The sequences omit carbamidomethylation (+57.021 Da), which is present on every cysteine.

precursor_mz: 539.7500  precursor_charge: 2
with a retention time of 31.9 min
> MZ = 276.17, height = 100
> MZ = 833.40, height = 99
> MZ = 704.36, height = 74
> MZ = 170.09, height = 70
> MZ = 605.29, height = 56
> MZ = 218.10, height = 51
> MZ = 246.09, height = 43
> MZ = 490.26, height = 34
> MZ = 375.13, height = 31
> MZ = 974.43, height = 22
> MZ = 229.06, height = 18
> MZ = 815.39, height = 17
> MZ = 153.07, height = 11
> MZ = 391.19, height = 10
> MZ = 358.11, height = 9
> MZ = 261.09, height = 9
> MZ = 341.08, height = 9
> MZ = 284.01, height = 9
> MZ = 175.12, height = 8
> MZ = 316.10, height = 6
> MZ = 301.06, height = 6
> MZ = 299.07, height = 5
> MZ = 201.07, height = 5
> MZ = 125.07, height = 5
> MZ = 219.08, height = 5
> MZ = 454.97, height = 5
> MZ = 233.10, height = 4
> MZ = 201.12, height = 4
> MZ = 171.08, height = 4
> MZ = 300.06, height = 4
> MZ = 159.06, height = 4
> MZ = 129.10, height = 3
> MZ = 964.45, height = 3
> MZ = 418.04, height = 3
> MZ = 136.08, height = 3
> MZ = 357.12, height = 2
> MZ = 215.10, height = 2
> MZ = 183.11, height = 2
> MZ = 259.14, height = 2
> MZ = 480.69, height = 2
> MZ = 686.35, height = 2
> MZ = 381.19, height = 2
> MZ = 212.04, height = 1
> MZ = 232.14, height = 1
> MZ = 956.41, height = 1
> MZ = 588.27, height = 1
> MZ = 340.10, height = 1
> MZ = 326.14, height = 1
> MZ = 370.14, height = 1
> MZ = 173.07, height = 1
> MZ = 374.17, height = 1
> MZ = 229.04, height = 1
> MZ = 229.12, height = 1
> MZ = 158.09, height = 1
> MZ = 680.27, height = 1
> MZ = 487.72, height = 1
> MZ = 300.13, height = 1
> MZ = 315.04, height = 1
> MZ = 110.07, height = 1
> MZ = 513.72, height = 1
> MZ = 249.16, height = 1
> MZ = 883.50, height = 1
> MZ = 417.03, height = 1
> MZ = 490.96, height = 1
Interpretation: NMEVDVDTR
Estimated confidence: 99%
Calculated monoisotopic mass: 1077.4761 Da
Precursor error: +8.7 ppm
Cleavages seen: 8 of 8
Species: Homo sapiens
Neutral mass: 1077.485 Da
Labelled peaks: {"y_1-17": 158.09, "y_1": 175.12, "int. EV-28": 201.12, "int. VD": 215.10, "a_2": 218.10, "b_2-17": 229.06, "int. EV": 229.12, "int. ME-28": 233.10, "b_2": 246.09, "y_2-17": 259.14, "int. ME": 261.09, "y_2": 276.17, "b_3-18": 357.12, "b_3-17": 358.11, "y_3-17": 374.17, "b_3": 375.13, "y_3": 391.19, "y_4": 490.26, "y_5-17": 588.27, "y_5": 605.29, "y_6-18": 686.35, "y_6": 704.36, "y_7-18": 815.39, "y_7": 833.40, "y_8": 964.45}

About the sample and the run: Species sampled: Homo sapiens. Fragmentation: HCD.